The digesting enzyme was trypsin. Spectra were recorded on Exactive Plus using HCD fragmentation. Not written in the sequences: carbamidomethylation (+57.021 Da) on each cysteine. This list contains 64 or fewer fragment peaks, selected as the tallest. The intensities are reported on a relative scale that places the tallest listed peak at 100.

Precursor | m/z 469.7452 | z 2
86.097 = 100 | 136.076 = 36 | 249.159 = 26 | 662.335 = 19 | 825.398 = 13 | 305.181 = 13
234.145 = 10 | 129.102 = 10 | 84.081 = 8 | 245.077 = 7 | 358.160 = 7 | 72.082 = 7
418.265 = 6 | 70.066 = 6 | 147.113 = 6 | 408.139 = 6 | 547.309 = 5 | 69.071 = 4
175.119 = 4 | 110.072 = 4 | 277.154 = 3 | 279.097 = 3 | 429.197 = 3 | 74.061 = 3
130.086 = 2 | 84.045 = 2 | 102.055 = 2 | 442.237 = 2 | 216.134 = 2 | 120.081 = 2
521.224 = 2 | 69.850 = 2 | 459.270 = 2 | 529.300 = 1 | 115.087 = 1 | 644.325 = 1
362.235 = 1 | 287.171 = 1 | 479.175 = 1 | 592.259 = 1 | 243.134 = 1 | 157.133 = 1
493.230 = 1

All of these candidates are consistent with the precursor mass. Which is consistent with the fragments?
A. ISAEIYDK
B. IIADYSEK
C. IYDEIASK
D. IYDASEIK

Option: C; peptide: IYDEIASK. For the b and y ions, the match counts are 2 for A, 2 for B, 9 for C and 5 for D.

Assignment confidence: 99%
Fragment annotation: [(147.113, "y(1)"), (234.145, "y(2)"), (305.181, "y(3)"), (418.265, "y(4)"), (547.309, "y(5)"), (662.335, "y(6)"), (825.398, "y(7)"), (277.154, "b(2)"), (521.224, "b(4)"), (129.102, "y(1)-18"), (130.086, "y(1)-17"), (216.134, "y(2)-18"), (287.171, "y(3)-18"), (529.300, "y(5)-18"), (644.325, "y(6)-18"), (249.159, "a(2)"), (493.230, "a(4)"), (243.134, "EI internal"), (245.077, "DE internal"), (279.097, "YD internal"), (358.160, "DEI internal"), (408.139, "YDE internal"), (429.197, "DEIA internal"), (84.045, "imm. E-18"), (84.081, "imm. K-17"), (86.097, "imm. L/I"), (102.055, "imm. E"), (136.076, "imm. Y")]